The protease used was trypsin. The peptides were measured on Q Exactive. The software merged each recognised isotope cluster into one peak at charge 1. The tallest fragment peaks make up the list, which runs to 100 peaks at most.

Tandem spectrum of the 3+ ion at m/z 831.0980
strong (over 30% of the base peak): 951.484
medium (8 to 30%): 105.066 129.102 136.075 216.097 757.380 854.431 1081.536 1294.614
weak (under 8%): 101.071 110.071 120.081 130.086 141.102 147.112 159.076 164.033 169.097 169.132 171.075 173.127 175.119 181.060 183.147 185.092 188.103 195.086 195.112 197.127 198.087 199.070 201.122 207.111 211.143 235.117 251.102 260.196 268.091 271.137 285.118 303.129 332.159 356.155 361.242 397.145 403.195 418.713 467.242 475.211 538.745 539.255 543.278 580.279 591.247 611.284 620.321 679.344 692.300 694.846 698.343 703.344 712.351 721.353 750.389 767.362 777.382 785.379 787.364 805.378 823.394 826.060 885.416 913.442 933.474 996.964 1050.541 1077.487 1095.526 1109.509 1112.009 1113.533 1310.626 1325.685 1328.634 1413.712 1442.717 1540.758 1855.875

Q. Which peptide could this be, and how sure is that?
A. SQSATSTLHSLSQLVPPHGSDTLK
Match probability: 0.99
Lower-ranked matches: nothing close

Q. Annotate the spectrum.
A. 147.11 [y1] | 260.20 [y2] | 361.24 [y3] | 620.32 [y6] | 757.38 [y7] | 854.43 [y8] | 951.48 [y9] | 216.10 [b2] | 303.13 [b3] | 475.21 [b5] | 1328.63 [b13] | 129.10 [y1-H2O] | 130.09 [y1-NH3] | 418.71 [y8-H2O++] | 933.47 [y9-H2O] | 467.24 [y9-H2O++] | 198.09 [b2-H2O] | 199.07 [b2-NH3] | 285.12 [b3-H2O] | 356.16 [b4-H2O] | 1095.53 [b11-H2O] | 1310.63 [b13-H2O] | 712.35 [b14-H2O++] | 188.10 [a2] | 159.08 [SA internal] | 169.13 [VP-CO internal] | 173.13 [SL-CO internal] | 195.09 [HG internal] | 195.11 [PP internal] | 197.13 [VP internal] | 201.12 [SL internal] | 235.12 [PH internal] | 397.15 [HGSD internal] | 591.25 [PPHGSD internal] | 101.07 [Q immonium] | 110.07 [H immonium]